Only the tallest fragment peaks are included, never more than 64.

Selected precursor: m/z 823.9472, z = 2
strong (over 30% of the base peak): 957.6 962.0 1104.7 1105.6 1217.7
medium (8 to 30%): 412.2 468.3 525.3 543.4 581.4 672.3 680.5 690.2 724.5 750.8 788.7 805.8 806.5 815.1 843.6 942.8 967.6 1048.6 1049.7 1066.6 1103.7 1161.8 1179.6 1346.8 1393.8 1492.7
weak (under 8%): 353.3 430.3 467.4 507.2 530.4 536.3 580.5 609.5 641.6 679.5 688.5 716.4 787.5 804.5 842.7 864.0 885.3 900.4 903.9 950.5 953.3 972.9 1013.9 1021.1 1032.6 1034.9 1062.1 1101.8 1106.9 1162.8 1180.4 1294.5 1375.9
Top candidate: GAATELFNYVIDVVK[Label:13C(6)15N(2)] (secure)
Formula: C70[13C]6H119N15[15N]2O23
Calculated mass: 1645.8807 Da
Mass error: -0.5 ppm
Cleavages seen: 12 of 14
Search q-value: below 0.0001
Source protein: Acetyltransferase, GNAT family protein (NWMN_1331, A0A0H3KGF0)
Taxon: Staphylococcus aureus
Measured neutral mass: 1645.880 Da
Order not fixed by the main ion series: G1-A3
Explained peaks: y9 at 1104.7, y8 at 957.6, y10 at 1217.7, y9 iso1 at 1105.6, y4 at 468.3, y7 at 843.6, y6 at 680.5, b6-H2O at 525.3, y5 at 581.4, b11 at 1179.6, y11 at 1346.8, b7-H2O at 672.3, b10 at 1066.6, b13 at 1393.8, b14 at 1492.7, b6 at 543.4, y12 2+ at 724.5, b5-H2O at 412.2, b10-H2O at 1048.6, precursor-H2O 2+ at 815.1, b9 at 967.6, b8-NH3 at 787.5, b9-NH3 at 950.5, b8 at 804.5, b5 at 430.3, y3 at 353.3, b11 iso1 at 1180.4, y10 2+ at 609.5

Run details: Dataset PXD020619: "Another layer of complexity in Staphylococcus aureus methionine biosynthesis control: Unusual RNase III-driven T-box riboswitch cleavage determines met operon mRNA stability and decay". The sample under study is from Staphylococcus aureus subsp. aureus str. Newman. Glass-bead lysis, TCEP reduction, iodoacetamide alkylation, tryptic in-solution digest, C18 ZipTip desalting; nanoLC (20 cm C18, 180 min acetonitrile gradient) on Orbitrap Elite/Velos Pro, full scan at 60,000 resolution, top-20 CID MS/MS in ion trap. The sample: strain: Newman; material: cells; medium: chemically defined medium without methionine; treatment: methionine addition after methionine deprivation; dose: 10 mM methionine. The proteins were cleaved with trypsin. Fragment m/z values are accurate only to about 0.5.